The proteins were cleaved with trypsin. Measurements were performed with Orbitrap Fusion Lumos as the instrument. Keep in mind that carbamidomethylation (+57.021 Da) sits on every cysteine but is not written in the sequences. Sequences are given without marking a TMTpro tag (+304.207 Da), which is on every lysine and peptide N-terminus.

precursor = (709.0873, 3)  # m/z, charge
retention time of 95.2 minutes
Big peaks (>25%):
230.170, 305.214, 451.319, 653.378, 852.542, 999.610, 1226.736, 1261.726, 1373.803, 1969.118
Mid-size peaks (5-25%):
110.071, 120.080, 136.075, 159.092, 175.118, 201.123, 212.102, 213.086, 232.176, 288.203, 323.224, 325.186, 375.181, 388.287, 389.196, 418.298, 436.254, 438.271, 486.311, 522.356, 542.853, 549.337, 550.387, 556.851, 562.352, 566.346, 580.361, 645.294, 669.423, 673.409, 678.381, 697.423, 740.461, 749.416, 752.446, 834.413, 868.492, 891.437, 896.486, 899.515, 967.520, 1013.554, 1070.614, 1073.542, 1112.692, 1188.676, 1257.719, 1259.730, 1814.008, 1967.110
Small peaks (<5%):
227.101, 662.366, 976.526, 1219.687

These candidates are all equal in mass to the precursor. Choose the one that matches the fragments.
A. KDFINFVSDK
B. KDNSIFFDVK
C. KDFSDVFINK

Pick A, KDFINFVSDK. Matching the b and y ions to the spectrum gives 12 for A, 3 for B and 3 for C.

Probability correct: 99%
Assignments: 451.319 [y1] | 852.542 [b2] | 1226.736 [b5] | 305.214 [intact tag] | 653.378 [y3] | 999.610 [b3] | 1373.803 [b6] | 120.080 [imm. F] | 752.446 [y4] | 566.346 [y2] | 556.851 [b4^2] | 1013.554 [y6] | 899.515 [y5] | 1112.692 [b4]